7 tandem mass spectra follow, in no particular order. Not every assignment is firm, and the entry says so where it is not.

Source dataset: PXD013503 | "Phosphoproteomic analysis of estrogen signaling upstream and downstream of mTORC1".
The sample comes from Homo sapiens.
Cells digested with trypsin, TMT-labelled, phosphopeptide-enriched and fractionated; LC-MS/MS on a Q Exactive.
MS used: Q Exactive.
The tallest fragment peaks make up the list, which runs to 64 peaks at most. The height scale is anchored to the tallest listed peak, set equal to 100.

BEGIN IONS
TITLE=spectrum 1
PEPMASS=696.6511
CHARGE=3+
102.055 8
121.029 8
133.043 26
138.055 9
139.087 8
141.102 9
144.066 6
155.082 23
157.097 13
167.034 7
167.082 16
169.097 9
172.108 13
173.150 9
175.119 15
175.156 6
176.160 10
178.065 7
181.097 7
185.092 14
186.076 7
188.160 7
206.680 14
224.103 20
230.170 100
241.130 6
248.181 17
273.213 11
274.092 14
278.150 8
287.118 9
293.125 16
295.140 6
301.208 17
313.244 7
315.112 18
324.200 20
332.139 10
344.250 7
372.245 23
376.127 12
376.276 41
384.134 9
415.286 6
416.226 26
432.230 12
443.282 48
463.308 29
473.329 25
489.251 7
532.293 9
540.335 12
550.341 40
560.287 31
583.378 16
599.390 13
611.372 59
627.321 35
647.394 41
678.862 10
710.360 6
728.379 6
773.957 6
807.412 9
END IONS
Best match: (+229.16)-AAAPAPGC(+57.02)C(+57.02)PPT(+79.97)PNPGSR via the M+1 peak
Confidence in the match: 99%
Close rivals: none
Mods: a TMT 6/10/11-plex tag on the N-terminus, carbamidomethylation on C8, carbamidomethylation on C9 and phosphorylation on T12; Molecular formula: C81[13C]4H137N25[15N]O29PS2; Monoisotopic mass: 2085.9328 Da; Neutral mass: 2086.931 Da (M+1 peak); Stretches of unproven order: P6-T12, P13-N14, P15-S17
Peaks accounted for: 230.170 intact tag, 611.372 b5, 443.282 b3, 627.321 y6, 133.043 imm C(cam), 416.226 y4, 372.245 b2, 315.112 int(PGC(+57.02)), 301.208 b1, 583.378 a5, 175.119 y1, 376.127 int(PPT(+79.97)), 540.335 b4, 273.213 a1, 807.412 y8-H3PO4, 344.250 a2, 710.360 y7-H3PO4, 415.286 a3

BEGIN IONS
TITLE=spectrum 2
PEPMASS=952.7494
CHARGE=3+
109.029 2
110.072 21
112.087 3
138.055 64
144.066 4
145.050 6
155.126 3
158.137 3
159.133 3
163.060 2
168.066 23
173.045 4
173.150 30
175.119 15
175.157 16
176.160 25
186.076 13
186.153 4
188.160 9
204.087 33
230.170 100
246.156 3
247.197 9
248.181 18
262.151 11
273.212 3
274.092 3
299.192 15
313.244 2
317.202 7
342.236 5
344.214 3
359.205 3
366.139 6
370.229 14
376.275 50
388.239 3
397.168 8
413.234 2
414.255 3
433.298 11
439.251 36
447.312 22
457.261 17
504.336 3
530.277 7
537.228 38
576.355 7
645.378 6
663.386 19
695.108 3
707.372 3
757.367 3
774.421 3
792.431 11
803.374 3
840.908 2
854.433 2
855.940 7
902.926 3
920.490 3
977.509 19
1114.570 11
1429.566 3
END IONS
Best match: no confident match
Neutral mass: 2855.226 Da

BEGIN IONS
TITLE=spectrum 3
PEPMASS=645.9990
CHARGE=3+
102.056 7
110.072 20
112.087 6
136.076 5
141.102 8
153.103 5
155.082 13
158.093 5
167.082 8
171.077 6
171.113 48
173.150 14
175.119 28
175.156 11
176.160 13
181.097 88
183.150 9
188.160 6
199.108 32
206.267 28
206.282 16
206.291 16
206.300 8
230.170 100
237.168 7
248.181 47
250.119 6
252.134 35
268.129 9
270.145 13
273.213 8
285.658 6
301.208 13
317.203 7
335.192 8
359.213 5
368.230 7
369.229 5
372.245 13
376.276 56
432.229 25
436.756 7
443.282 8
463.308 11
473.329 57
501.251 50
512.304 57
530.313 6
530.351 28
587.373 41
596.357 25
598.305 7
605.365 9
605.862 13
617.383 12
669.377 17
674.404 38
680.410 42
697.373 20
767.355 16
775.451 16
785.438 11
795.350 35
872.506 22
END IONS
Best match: (+229.16)-SDS(+79.97)PVPTAPTSGGPK(+229.16)
Confidence in the match: 99%
Close rivals: none
Mods: a TMT 6/10/11-plex tag on the N-terminus, phosphorylation on S3 and a TMT 6/10/11-plex tag on K15; Molecular formula: C75[13C]8H137N18[15N]2O30P; Monoisotopic mass: 1934.9756 Da; Neutral mass: 1934.975 Da; Stretches of unproven order: S3-V5, P6-A8
Peaks accounted for: 230.170 intact tag, 473.329 y2, 376.276 y1, 501.251 b3-H3PO4, 587.373 y4, 674.404 y5, 795.350 b5, 252.134 int(PTA-H2O), 530.351 y3, 432.229 b2, 872.506 y7, 697.373 b5-H3PO4, 767.355 a5, 775.451 y6, 270.145 int(PTA), 436.756 y7(2+), 237.168 y2(2+), 598.305 b4-H3PO4, 317.203 b1

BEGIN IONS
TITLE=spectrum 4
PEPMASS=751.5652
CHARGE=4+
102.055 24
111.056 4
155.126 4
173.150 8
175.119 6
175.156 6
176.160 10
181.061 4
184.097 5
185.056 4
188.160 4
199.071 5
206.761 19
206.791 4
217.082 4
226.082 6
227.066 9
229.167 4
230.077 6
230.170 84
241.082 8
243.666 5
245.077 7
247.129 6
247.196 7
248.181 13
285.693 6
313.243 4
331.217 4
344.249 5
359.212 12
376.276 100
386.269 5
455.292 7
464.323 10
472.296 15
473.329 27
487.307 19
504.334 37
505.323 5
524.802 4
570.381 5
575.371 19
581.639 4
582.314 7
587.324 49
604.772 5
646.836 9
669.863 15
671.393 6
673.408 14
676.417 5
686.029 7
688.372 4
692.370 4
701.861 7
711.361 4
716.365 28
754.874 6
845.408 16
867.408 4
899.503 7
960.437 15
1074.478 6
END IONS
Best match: (+229.16)-ELDEEDNSS(+79.97)S(+79.97)SEEDRESTAQK(+229.16)
Confidence in the match: 30%
Close rivals: (+229.16)-ELDEEDNS(+79.97)S(+79.97)SSEEDRESTAQK(+229.16) (25%); (+229.16)-ELDEEDNS(+79.97)SS(+79.97)SEEDRESTAQK(+229.16) (25%); (+229.16)-ELDEEDNSS(+79.97)SS(+79.97)EEDRESTAQK(+229.16) (5%); something else (15%)
The site of the modification is ambiguous.
Neutral mass: 3002.232 Da
Peaks accounted for for the leading candidate: 376.276 y1, 230.170 intact tag, 587.324 b3, 504.334 y2, 716.365 b4, 102.055 imm E, 575.371 y3, 487.307 y2-NH3, 845.408 b5, 472.296 b2, 960.437 b6, 359.212 b1, 646.836 y9(2+), 227.066 int(DE-H2O), 582.314 y8(2+), 245.077 int(DE), 1074.478 b7, 230.077 int(DN), 754.874 y11(2+), 199.071 int(SE-H2O), 676.417 y4, 331.217 a1, 688.372 a4, 524.802 y7(2+), 711.361 y10(2+), 217.082 int(SE)

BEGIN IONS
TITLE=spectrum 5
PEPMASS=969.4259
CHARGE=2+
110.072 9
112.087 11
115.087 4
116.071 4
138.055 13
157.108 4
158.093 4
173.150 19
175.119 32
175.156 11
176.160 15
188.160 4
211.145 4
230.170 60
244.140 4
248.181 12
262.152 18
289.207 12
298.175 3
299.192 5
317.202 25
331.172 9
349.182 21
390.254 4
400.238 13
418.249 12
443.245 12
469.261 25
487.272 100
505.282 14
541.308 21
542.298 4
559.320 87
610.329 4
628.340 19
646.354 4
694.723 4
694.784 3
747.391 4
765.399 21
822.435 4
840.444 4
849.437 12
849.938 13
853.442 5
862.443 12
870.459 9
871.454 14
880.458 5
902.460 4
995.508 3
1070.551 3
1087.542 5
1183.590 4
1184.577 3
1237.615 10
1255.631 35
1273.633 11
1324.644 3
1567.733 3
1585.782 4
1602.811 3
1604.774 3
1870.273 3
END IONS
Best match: (+229.16)-STS(+79.97)PAGQHHS(+79.97)PISSR
Confidence in the match: 98%
Close rivals: none
Mods: a TMT 6/10/11-plex tag on the N-terminus, phosphorylation on S3 and phosphorylation on S10; Molecular formula: C71[13C]4H123N24[15N]O31P2; Monoisotopic mass: 1936.8397 Da; Neutral mass: 1936.837 Da; Stretches of unproven order: S3-S10, P11-I12
Peaks accounted for: 487.272 b3-H3PO4, 559.320 y5, 230.170 intact tag, 1255.631 y12-H3PO4, 175.119 y1, 317.202 b1, 349.182 y3, 765.399 y7-H3PO4, 541.308 y5-H2O, 628.340 y6-H3PO4, 262.152 y2, 400.238 b2-H2O, 418.249 b2, 289.207 a1, 112.087 imm R-NH3, 331.172 y3-H2O, 110.072 imm H, 1087.542 y10-H3PO4, 211.145 int(PI), 157.108 y1-H2O, 542.298 y5-NH3, 158.093 y1-NH3, 902.460 y8-H3PO4, 390.254 a2, 244.140 y2-H2O, 840.444 b7-H3PO4, 298.175 int(PIS)

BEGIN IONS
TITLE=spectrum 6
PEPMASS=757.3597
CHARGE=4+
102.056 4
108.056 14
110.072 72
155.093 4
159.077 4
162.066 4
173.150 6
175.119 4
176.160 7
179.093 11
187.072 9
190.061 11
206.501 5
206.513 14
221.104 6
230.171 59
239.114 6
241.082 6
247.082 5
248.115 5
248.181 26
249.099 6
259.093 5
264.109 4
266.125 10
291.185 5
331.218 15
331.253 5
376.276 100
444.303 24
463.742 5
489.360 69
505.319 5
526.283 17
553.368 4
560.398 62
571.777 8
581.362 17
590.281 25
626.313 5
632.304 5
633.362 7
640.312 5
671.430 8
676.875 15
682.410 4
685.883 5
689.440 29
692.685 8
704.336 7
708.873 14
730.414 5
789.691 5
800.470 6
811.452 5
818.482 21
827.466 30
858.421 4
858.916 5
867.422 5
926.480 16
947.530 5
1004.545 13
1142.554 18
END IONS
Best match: (+229.16)-TLHTEDTDHQHTAS(+79.97)HGEEEALK(+229.16) via the M+2 peak
Confidence in the match: 80%
Close rivals: (+229.16)-TLHTEDTDHQHT(+79.97)ASHGEEEALK(+229.16) via the M+2 peak (20%)
The site of the modification is ambiguous.
Neutral mass: 3025.410 Da (M+2 peak)
Peaks accounted for for the leading candidate: 376.276 y1, 110.072 imm H, 489.360 y2, 560.398 y3, 230.171 intact tag, 689.440 y4, 444.303 b2, 818.482 y5, 1142.554 b8, 581.362 b3, 926.480 b6, 331.218 b1, 1004.545 y7, 266.125 int(HQ), 187.072 int(GE), 571.777 b8(2+), 671.430 y4-H2O, 704.336 b10(2+), 800.470 y5-H2O, 239.114 int(HT), 241.082 int(EE-H2O), 221.104 int(HT-H2O), 640.312 b9(2+), 291.185 b3(2+), 259.093 int(EE), 858.916 b13(2+), 947.530 y6, 463.742 b6(2+), 811.452 b5, 553.368 a3, 159.077 int(GE-CO), 682.410 b4, 102.056 imm E

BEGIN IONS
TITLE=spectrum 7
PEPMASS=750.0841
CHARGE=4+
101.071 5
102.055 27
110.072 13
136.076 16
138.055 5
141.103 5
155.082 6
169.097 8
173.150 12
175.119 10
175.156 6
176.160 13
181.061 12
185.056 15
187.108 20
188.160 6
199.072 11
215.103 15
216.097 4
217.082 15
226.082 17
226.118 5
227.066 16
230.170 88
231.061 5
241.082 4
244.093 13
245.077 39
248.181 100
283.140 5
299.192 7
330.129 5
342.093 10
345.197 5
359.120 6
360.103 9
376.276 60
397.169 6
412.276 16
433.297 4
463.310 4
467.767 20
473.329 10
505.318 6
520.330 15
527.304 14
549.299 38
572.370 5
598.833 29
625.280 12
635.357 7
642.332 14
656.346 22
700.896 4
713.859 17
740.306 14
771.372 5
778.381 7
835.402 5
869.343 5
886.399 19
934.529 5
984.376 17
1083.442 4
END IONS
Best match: (+229.16)-S(+79.97)IDDEDVDENEDDVYGNSSGRK(+229.16) via the M+1 peak
Confidence in the match: 99%
Close rivals: none
Mods: a TMT 6/10/11-plex tag on the N-terminus, phosphorylation on S1 and a TMT 6/10/11-plex tag on K22; Molecular formula: C113[13C]8H189N30[15N]2O54P; Monoisotopic mass: 2995.2974 Da; Neutral mass: 2996.307 Da (M+1 peak); Stretches of unproven order: I2-D3, D8-E9, G16-R21
Peaks accounted for: 230.170 intact tag, 376.276 y1, 549.299 y8(2+), 598.833 y9(2+), 102.055 imm E, 656.346 y10(2+), 467.767 y7(2+), 886.399 b6-H3PO4, 984.376 b6, 713.859 y11(2+), 136.076 imm Y, 412.276 b2-H3PO4, 527.304 b3-H3PO4, 642.332 b4-H3PO4, 740.306 b4, 625.280 b3, 342.093 int(DDE-H2O), 360.103 int(DDE), 778.381 y12(2+), 397.169 b1, 359.120 int(DEN), 330.129 int(DVD), 835.402 y13(2+), 771.372 b5-H3PO4, 572.370 y3-NH3, 934.529 y7, 869.343 b5, 1083.442 b7